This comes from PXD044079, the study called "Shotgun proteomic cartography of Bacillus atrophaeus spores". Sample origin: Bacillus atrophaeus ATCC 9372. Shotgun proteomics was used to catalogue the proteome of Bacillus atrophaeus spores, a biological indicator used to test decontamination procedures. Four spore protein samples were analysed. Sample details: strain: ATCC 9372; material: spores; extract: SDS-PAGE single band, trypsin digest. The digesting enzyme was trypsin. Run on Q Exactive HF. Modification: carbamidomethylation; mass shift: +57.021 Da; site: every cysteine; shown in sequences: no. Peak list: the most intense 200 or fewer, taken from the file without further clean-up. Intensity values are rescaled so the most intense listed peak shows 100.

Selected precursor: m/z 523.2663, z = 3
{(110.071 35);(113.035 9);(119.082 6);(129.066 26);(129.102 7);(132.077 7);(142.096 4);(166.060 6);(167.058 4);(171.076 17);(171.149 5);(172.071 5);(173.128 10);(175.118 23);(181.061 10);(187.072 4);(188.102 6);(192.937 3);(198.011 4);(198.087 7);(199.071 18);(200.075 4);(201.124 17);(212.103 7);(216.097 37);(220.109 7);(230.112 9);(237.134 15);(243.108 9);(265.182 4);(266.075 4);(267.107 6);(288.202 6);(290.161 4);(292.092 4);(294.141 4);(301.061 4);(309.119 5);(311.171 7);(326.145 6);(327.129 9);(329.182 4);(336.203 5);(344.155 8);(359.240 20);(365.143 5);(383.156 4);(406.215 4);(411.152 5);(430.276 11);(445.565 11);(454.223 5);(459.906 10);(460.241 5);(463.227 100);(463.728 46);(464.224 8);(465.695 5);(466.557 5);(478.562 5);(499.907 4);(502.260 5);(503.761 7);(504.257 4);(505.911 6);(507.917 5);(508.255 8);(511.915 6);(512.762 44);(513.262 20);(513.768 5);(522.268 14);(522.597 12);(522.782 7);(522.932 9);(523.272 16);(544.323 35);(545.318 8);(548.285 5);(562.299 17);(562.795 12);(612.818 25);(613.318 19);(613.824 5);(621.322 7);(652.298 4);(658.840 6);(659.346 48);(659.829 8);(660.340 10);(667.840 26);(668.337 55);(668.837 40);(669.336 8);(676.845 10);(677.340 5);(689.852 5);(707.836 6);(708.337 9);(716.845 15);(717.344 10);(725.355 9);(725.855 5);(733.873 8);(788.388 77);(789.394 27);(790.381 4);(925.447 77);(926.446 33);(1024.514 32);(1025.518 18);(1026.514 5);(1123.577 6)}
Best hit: TNQTVVHEDNAAIR
Assignment confidence: 99%
Modifications: none
Molecular formula: C64H106N22O24
Monoisotopic mass: 1566.7750 Da
Precursor mass error: +1.3 ppm
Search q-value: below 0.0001
Source protein: Large ribosomal subunit protein uL30 (rpmD, A0ABM5M3N3)
Residues: 31-44
Organism: Bacillus atrophaeus
Order taken from the database: none
Fragment matches: immonium H at 110.071, int. TV-CO at 173.128, y1 at 175.118, a2 at 188.102, b2-H2O at 198.087, b2-NH3 at 199.071, b2-NH3 iso1 at 200.075, int. TV at 201.124, int. QT-H2O at 212.103, b2 at 216.097, int. QT at 230.112, int. VH at 237.134, int. NQ at 243.108, int. HE at 267.107, y2 at 288.202, int. QTV-H2O at 311.171, b3-H2O at 326.145, b3-NH3 at 327.129, int. QTV at 329.182, int. VVH at 336.203, b3 at 344.155, y3 at 359.240, y4 at 430.276, y8-H2O++ at 454.223, y8++ at 463.227, y8++ iso1 at 463.728, y9-H2O++ at 503.761, y9++ at 512.762, y9++ iso1 at 513.262, y9++ iso2 at 513.768, y5 at 544.323, y10++ at 562.299, y10++ iso1 at 562.795, y11++ at 612.818, y11++ iso1 at 613.318, y11++ iso2 at 613.824, y6 at 659.346, y12-H2O++ at 667.840, y12-NH3++ at 668.337, y12-NH3++ iso1 at 668.837, y12-NH3++ iso2 at 669.336, y12++ at 676.845, y12++ iso1 at 677.340, y13-NH3++ at 725.355, y13-NH3++ iso1 at 725.855, y13++ at 733.873, y7 at 788.388, y7 iso1 at 789.394, y8 at 925.447, y8 iso1 at 926.446, y9 at 1024.514, y9 iso1 at 1025.518, y9 iso2 at 1026.514, y10 at 1123.577